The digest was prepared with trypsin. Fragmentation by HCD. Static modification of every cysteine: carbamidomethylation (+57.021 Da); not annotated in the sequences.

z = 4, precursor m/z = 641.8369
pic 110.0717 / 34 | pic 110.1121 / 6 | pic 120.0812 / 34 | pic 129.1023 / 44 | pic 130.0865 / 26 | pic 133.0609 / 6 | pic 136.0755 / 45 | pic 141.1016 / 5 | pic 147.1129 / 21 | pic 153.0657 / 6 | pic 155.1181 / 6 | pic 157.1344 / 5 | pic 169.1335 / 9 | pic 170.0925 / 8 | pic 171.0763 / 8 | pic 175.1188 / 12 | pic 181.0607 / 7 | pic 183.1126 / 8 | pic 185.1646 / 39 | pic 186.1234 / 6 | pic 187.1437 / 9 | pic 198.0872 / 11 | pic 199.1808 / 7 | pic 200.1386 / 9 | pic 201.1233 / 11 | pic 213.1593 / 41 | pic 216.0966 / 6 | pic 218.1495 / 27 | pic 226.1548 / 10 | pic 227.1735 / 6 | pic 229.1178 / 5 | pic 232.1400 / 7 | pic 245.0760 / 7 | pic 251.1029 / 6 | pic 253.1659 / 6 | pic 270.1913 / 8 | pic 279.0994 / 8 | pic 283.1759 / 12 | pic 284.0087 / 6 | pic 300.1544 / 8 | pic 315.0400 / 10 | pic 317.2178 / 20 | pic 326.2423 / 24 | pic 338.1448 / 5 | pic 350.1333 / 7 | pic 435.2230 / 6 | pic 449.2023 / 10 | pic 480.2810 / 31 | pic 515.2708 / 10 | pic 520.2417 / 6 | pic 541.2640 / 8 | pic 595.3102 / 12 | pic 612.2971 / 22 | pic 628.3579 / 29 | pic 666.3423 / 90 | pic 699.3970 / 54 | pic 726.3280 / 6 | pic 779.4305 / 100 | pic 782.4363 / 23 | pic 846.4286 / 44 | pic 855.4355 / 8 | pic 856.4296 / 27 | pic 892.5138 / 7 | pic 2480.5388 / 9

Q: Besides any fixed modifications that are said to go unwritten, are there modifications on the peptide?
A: Yes. On the peptide: oxidation on M8.

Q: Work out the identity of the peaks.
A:
y1 +K	147.1129
y2 +A	218.1495
y3 +V	317.2178
y4 +Y	480.2810
y5 +D	595.3102
y6 +A	666.3423
y7 +I	779.4305
y8 +L	892.5138
b2 +IR	270.1913
b5 +GGM	515.2708
b6 +L	628.3579
b7 +A	699.3970
b8 +M[Oxidation]	846.4286
y1-H2O	129.1023
y1-NH3	130.0865
y2-H2O	200.1386
y2-NH3	201.1233
b2-NH3	253.1659
b8-CH4SO	782.4363
int(NT-H2O)	198.0872
int(LI-CO)	199.1808
int(NT)	216.0966
int(PK)	226.1548
int(LI)	227.1735
int(DE)	245.0760
int(DY-CO)	251.1029
int(DY)	279.0994
int(IAD)	300.1544
int(ADY)	350.1333
int(ADYV)	449.2023
int(PKDEA)	541.2640
int(PKDEAA)	612.2971
imm. Y	136.0755

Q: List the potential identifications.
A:
1. IRGGMLAM[Oxidation]PKDEAANTLIADYVAK (0.99)

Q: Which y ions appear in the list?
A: y1, y2, y3, y4, y5, y6, y7 and y8.